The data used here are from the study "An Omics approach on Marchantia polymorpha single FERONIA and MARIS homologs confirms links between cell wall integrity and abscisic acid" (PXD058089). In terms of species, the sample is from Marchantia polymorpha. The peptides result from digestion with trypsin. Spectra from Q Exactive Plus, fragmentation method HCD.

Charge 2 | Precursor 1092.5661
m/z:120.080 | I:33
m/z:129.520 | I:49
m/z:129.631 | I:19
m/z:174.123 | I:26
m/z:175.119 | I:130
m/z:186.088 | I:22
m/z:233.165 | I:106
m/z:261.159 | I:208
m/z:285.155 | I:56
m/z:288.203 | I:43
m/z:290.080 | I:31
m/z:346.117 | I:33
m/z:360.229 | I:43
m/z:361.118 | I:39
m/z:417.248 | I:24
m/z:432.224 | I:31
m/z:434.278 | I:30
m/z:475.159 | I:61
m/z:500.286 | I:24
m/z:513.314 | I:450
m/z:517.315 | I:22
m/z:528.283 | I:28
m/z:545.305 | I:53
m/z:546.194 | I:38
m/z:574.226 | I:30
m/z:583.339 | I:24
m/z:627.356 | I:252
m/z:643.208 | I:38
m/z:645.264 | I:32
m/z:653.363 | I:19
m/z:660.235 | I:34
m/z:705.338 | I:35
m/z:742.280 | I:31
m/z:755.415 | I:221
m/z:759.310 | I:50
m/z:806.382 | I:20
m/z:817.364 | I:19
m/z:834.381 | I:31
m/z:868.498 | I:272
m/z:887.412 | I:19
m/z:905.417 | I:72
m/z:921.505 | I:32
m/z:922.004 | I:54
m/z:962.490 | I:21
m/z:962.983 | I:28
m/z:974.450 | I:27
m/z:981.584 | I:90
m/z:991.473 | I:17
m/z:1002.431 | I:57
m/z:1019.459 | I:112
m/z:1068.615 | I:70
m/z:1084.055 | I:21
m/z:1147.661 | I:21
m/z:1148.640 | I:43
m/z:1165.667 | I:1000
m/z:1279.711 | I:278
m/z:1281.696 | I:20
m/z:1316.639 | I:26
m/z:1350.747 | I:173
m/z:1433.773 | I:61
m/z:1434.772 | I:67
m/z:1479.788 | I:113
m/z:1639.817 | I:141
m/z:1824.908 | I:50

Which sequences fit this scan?
LFVGQC[Carbamidomethyl]EANPSLLQNPQLR, 0.99

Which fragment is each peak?
120.080 → imm(F)
175.119 → y1
186.088 → internal-GQ
233.165 → a2
261.159 → b2
285.155 → internal-VGQ
288.203 → y2
290.080 → internal-C[Carbamidomethyl]E
346.117 → internal-GQC[Carbamidomethyl]
360.229 → b3
361.118 → internal-C[Carbamidomethyl]EA
417.248 → b4
432.224 → internal-FVGQ
475.159 → internal-GQC[Carbamidomethyl]E
513.314 → y4
517.315 → a5
528.283 → b5-NH3
545.305 → b5
583.339 → y10(2+)
627.356 → y5
653.363 → internal-PSLLQN
705.338 → b6
755.415 → y6
806.382 → a7
834.381 → b7
868.498 → y7
887.412 → b8-H2O
905.417 → b8
962.490 → y17(2+)
962.983 → y17(2+) 13C
981.584 → y8
1002.431 → b9-NH3
1019.459 → b9
1068.615 → y9
1084.055 → prec-NH3(2+)
1147.661 → y10-H2O
1148.640 → y10-NH3
1165.667 → y10
1279.711 → y11
1316.639 → b12
1350.747 → y12
1479.788 → y13
1639.817 → y14
1824.908 → y16

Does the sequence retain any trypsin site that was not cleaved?
Zero.